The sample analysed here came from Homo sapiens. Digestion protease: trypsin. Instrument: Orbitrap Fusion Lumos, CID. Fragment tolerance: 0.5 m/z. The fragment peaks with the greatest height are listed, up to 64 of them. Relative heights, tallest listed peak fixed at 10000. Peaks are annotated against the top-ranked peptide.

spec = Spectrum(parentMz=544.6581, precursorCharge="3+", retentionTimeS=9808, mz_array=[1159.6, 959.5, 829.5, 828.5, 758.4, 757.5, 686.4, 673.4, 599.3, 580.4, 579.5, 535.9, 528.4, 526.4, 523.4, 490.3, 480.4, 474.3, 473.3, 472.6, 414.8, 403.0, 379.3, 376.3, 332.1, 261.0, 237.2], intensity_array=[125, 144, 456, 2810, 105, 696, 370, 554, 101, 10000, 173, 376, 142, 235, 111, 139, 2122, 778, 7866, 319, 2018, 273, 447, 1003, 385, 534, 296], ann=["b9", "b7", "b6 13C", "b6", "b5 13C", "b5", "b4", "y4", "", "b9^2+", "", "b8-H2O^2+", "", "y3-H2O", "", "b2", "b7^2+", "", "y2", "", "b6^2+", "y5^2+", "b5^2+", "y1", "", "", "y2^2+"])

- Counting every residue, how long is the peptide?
  Peptide length = 11 residues.

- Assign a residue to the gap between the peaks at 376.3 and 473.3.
  Taking the difference yields 97.0, in agreement with proline (P), residue mass 97.1.

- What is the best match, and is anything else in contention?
  (tmt)-LFPVAAMEAPK(tmt)
Match probability: 99%
Also possible: none